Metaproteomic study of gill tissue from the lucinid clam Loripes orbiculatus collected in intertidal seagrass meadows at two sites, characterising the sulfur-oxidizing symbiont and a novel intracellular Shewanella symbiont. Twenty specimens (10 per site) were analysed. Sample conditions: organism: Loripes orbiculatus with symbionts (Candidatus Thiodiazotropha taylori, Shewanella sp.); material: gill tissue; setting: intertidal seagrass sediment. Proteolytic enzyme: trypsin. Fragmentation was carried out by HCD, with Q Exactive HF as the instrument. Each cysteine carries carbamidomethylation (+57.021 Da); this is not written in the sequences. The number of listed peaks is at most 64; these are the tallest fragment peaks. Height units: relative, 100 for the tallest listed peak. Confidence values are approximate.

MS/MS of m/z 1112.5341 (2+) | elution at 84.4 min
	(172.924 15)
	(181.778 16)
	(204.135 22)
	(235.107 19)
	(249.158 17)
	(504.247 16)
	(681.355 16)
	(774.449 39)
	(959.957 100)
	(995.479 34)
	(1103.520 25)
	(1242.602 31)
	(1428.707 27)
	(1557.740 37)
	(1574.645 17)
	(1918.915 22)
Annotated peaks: 204.135 y(2) +GK, 774.449 y(7), 1242.602 y(11), 1428.707 y(13) +SV, 1557.740 y(14) +E, 1918.915 y(17) +PTY, 959.957 y(17)²⁺, 995.479 y(18)²⁺ +A, 235.107 b(2) +SF, 504.247 b(5) +APT, 1103.520 parent-H2O²⁺
Proposed peptide: SFAPTYESVSEDHPNIVFGK - very likely
Calculated monoisotopic mass: 2223.0484 Da | Precursor error: +2.4 ppm | Observed mass: 2223.054 Da | Order taken from the database: S1-F2, P4-T5, S8-V9, S10-H13, P14-F18, G19-K20